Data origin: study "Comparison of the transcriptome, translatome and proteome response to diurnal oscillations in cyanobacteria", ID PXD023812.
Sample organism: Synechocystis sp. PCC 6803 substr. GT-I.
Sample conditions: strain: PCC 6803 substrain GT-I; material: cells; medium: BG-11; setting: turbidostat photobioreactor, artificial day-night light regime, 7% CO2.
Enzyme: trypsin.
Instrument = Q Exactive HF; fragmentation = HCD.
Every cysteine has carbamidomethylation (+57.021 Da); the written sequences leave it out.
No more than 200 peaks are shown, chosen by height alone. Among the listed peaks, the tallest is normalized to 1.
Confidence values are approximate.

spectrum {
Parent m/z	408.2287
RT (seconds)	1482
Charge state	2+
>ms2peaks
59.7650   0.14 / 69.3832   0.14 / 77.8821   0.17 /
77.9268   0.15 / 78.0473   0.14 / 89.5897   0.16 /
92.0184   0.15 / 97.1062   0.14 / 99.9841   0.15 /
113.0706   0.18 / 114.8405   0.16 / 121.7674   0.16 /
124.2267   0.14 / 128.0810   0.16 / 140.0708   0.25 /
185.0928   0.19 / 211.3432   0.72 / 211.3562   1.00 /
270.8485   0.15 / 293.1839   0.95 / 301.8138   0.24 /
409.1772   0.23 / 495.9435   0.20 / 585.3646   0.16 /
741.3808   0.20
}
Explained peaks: y5+ 585.3646; y5++ 293.1839
Top hit: ETPIEVK
Probability: 0.60
Other contenders: another sequence or form, probability 0.40
Observed mass: 814.443 Da